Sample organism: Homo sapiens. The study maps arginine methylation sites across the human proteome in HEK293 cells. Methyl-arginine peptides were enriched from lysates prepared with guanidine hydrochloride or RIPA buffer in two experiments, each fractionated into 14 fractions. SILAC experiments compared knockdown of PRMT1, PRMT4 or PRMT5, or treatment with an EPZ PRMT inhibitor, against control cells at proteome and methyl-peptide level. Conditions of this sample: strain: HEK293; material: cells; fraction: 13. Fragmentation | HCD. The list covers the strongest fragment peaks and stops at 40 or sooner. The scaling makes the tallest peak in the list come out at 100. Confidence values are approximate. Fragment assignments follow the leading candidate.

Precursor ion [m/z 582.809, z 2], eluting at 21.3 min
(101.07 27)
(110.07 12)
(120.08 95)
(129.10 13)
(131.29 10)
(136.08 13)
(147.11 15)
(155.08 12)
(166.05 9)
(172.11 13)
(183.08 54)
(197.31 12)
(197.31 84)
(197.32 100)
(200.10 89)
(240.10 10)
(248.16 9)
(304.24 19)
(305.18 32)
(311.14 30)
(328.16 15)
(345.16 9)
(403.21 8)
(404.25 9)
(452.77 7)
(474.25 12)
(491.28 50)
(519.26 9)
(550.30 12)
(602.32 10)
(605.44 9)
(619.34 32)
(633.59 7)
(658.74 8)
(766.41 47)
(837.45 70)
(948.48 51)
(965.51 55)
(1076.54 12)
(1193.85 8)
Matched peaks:
m/z 147.11: y1
m/z 248.16: y2
m/z 305.18: y3
m/z 404.25: y4
m/z 491.28: y5
m/z 619.34: y6
m/z 766.41: y7
m/z 837.45: y8
m/z 965.51: y9
m/z 200.10: b2
m/z 328.16: b3
m/z 129.10: y1-H2O
m/z 474.25: y5-NH3
m/z 602.32: y6-NH3
m/z 948.48: y9-NH3
m/z 1076.54: y10-NH3
m/z 183.08: b2-NH3
m/z 311.14: b3-NH3
m/z 172.11: a2
m/z 101.07: Imm-Q
m/z 120.08: Imm-F
Ranked matches:
1. AQQAFQSVGTK - 99%
Formula: C50H81N15O17 | Share of listed intensity explained: 68% | Bond coverage: 9 of 10 | Protein match: Bifunctional glutamate/proline--tRNA ligase (EPRS1, P07814) | Residues: 156-166 | Taxon: Homo sapiens | Neutral mass: 1163.603 Da